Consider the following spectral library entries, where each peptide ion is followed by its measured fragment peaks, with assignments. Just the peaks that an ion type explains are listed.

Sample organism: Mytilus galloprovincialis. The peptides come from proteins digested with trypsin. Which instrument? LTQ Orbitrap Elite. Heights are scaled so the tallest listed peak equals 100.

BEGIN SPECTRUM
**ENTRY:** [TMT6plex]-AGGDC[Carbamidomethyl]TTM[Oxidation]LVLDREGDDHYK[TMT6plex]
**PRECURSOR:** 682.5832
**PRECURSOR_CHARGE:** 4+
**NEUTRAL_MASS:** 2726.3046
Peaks
• 110.071 — 55 Imm-H
• 133.043 — 17 Imm-C(cam)
• 136.076 — 14 Imm-Y
• 230.170 — 58 intact tag
• 301.207 — 7 b1
• 376.275 — 54 y1
• 415.249 — 22 b3
• 530.277 — 100 b4
• 539.339 — 77 y2
• 662.311 — 13 a5
• 676.398 — 41 y3
• 690.308 — 40 b5
• 763.365 — 21 a6
• 773.341 — 19 b6-H2O
• 791.351 — 17 b6
• 791.426 — 10 y4
• 864.403 — 9 a7
• 874.389 — 22 b7-H2O
• 892.400 — 12 b7
• 963.476 — 7 y6
• 975.436 — 7 b8-CH4SO
• 1039.432 — 10 b8
• 1346.624 — 8 y9-NH3
END SPECTRUM
Probability: 0.99

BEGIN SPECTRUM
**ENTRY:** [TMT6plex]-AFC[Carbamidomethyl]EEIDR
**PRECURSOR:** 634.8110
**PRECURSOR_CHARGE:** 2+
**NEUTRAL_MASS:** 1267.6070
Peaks
• 102.055 — 22 Imm-E
• 112.087 — 6 Imm-R-NH3
• 120.081 — 13 Imm-F
• 133.043 — 9 Imm-C(cam)
• 158.092 — 13 y1-NH3
• 175.119 — 100 y1
• 230.170 — 58 intact tag
• 273.119 — 21 y2-NH3
• 273.212 — 17 a1
• 290.145 — 6 y2
• 301.207 — 23 b1
• 403.231 — 17 y3
• 419.123 — 13 internal C[Carbamidomethyl]EE
• 448.276 — 19 b2
• 532.270 — 14 y4
• 580.314 — 5 a3
• 608.306 — 40 b3
• 709.354 — 18 a4
• 737.347 — 59 b4
• 821.345 — 13 y6
• 838.393 — 32 a5
• 866.390 — 69 b5
• 968.409 — 31 y7
END SPECTRUM
Probability: 0.99